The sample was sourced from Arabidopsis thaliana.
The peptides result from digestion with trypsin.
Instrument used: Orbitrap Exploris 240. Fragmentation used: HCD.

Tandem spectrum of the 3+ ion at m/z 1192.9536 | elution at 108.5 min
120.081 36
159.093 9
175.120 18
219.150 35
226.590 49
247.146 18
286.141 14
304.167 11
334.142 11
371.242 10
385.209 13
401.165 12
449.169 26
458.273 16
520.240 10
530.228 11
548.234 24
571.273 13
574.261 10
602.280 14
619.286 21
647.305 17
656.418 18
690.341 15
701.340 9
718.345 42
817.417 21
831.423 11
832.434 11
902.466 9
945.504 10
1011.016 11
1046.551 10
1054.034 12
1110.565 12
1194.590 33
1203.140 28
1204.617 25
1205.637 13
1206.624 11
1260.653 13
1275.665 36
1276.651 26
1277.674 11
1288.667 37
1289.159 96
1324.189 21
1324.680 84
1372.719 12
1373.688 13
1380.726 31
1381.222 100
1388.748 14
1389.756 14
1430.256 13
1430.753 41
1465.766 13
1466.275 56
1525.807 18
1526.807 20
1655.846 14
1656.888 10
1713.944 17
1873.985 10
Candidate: VFGEDVAVLAGDALLSFAFEHLASATSSDVVSPVR
Match probability: 99%
Next best: none
Modified residues: none
Chemical formula: C161H250N40O52
Calculated mass: 3575.8148 Da
Intensity explained: 55%
Cleavages seen: 20 of 34
Neutral mass: 3575.839 Da
Ion assignments:
120.081: Imm-F
175.120: y1
219.150: a2
247.146: b2
286.141: int DVA
304.167: b3
334.142: int FGE
371.242: y3
385.209: int DVAV
449.169: int FGED
458.273: y4
520.240: a5
530.228: b5-H2O
548.234: b5
647.305: b6
656.418: y6
718.345: b7
817.417: b8
945.504: y9
1046.551: y10
1054.034: y20++
1110.565: y21++
1204.617: y12
1275.665: y13
1288.667: y25++
1289.159: y25++ M+1
1324.189: y26++
1380.726: y27++
1388.748: y14
1389.756: y14 M+1
1430.256: y28++
1430.753: y28++ M+1
1465.766: y29++
1525.807: y15
1526.807: y15 M+1